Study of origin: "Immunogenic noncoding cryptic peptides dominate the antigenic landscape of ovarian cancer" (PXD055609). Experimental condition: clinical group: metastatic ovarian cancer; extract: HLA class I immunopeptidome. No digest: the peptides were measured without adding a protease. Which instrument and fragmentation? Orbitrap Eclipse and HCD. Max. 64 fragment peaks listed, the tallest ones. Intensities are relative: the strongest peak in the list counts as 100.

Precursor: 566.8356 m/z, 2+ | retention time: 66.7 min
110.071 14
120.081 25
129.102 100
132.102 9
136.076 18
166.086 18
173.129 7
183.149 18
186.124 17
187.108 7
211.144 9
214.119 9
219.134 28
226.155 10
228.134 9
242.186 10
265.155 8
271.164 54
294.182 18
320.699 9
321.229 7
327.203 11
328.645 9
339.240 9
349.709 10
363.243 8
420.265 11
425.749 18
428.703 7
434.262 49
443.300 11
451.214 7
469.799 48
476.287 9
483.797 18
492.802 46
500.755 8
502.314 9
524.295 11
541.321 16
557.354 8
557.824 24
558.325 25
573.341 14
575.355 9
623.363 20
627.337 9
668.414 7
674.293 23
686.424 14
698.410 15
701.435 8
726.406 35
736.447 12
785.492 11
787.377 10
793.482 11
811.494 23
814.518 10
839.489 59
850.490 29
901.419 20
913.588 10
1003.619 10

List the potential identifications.
AVNRWVLKF
Match probability: 85%

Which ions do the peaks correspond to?
120.081 immonium F
166.086 y1
294.182 y2
558.325 parent-NH3 2+
627.337 b5
698.410 a6
726.406 b6
811.494 a7
839.489 b7
Likely also present: KPIFSKIVSL, charge 2, m/z 566.36; its peaks: y1 132.102, y2 219.134, b2 226.155, b3 339.240, b5 573.341, b6 701.435, y7 793.482, b7 814.518, b8 913.588, y9 1003.619